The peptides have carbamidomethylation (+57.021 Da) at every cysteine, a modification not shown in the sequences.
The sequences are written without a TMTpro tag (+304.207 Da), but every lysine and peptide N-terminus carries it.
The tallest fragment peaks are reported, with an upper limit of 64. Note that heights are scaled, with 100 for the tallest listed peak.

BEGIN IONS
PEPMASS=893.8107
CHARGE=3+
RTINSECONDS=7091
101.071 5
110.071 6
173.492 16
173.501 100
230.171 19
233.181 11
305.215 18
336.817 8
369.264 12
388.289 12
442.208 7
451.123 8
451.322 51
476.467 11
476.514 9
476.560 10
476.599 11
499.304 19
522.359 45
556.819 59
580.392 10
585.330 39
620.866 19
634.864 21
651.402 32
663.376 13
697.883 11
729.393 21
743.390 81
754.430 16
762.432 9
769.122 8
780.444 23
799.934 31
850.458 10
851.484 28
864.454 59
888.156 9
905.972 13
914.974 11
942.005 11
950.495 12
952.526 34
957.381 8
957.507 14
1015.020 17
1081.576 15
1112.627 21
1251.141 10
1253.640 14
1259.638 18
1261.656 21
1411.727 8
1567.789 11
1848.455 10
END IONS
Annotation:
ion	m/z
y1 +K	451.322
y2 +A	522.359
y3 +E	651.402
y4 +E	780.444
y5 +A	851.484
y6 +T	952.526
y7 +E	1081.576
y12	1567.789
b1²⁺ +K	369.264
b3²⁺ +ME	499.304
b4 +D	1112.627
b4²⁺	556.819
b5²⁺ +G	585.330
b6²⁺ +V	634.864
b7²⁺ +G	663.376
b8²⁺ +C	743.390
b9²⁺ +L	799.934
b10²⁺ +E	864.454
b11²⁺ +T	914.974
b12²⁺ +A	950.495
b13²⁺ +E	1015.020
y4-H2O	762.432
b11-H2O²⁺	905.972
cleaved tag	305.215
First choice: KMEDGVGCLETAEEAK
Chance of being right: 0.99
Alternatives: nothing close
Mods: only the fixed ones
Monoisotopic mass: 2678.4077 Da
Intensity explained: 60%
Bonds covered: 14 of 15
Protein match: Myosin-9 (Myh9, Q8VDD5)
Species: Mus musculus
Order not shown by the fragments: M2-E3

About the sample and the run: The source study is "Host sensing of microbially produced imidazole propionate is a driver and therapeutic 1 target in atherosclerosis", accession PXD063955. The biological material was derived from Mus musculus. Protease for the digest: trypsin. Recorded with HCD fragmentation (instrument: Orbitrap Fusion).